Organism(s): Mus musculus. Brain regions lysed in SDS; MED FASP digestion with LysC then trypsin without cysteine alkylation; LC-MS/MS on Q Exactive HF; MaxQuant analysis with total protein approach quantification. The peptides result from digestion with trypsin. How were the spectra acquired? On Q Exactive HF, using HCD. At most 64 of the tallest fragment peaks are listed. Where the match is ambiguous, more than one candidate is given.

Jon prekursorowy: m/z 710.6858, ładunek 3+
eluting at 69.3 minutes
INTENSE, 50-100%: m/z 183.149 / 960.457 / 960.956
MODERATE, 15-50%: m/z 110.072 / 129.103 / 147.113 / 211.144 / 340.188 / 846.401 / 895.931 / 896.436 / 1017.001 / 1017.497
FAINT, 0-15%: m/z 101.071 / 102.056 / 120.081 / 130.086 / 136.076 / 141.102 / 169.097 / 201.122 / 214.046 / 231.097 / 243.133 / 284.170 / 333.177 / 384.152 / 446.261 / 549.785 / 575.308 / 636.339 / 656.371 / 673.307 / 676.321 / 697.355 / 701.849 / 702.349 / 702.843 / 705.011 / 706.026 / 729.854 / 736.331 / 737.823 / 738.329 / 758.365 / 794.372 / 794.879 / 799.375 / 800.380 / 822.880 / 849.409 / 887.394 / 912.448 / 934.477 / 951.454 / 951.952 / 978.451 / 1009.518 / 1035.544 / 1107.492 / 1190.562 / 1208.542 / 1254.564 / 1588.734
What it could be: {"PIEVCMYREPSLHEIGEK": 0.99}
Modifications: none; Formula: C93H148N24O29S2; Calculated monoisotopic mass: 2129.0285 Da; Matched intensity: 72%; Cleavages seen: 10 of 17; From protein: Fibroblast growth factor 12 (Fgf12, P61329); Neutral mass: 2129.036 Da; Order taken from the database: C5-M6, Y7-E9, P10-H13, G16-E17
Fragment ions: {"a2": 183.15, "y16^2 isotope": 960.96, "y16^2": 960.46, "y17^2 isotope": 1017.50, "y15^2 isotope": 896.44, "b2": 211.14, "imm(H)": 110.07, "y1": 147.11, "y15^2": 895.93, "b3": 340.19, "y17^2": 1017.00, "y14^2": 846.40, "y1-H2O": 129.10, "y3": 333.18, "y4": 446.26, "y16-NH3^2": 951.95, "imm(Y)": 136.08, "y1-NH3": 130.09, "y16-H2O^2": 951.45, "imm(E)": 102.06, "y5": 575.31, "internal SL": 201.12, "b6": 673.31, "y9": 1009.52, "prec-NH3^3": 705.01, "internal IE": 243.13}